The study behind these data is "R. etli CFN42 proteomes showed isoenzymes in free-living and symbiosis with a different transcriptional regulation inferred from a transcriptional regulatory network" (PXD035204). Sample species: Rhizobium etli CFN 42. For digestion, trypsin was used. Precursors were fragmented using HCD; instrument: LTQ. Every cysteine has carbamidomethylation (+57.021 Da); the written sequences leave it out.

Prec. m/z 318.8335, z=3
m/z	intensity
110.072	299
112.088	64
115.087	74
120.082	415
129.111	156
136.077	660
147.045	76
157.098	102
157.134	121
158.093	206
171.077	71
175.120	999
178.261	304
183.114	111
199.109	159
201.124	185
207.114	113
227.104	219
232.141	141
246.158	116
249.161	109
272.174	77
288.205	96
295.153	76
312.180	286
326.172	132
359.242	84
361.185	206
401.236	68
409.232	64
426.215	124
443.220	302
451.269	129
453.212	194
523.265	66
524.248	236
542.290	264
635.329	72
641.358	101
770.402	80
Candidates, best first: {"SPEVVMHR": "99%"}
Elemental formula: C40H67N13O12S
Theoretical neutral mass: 953.4753 Da
Share of listed intensity explained: 40%
Bond coverage: 6 of 7
From protein: Regulator protein (RHE_CH00506, Q2KCW1)
Position in protein: 128-135
Protein's organism: Rhizobium etli
Precursor neutral mass: 953.479 Da
Order taken from the database: S1-P2
Peaks accounted for: Imm-H (110.072) | Imm-R-NH3 (112.088) | a2 (157.098) | y1-NH3 (158.093) | y1 (175.120) | y2-NH3 (295.153) | y2 (312.180) | internal-PEV (326.172) | y3 (443.220) | y4 (542.290) | y5 (641.358) | y6 (770.402)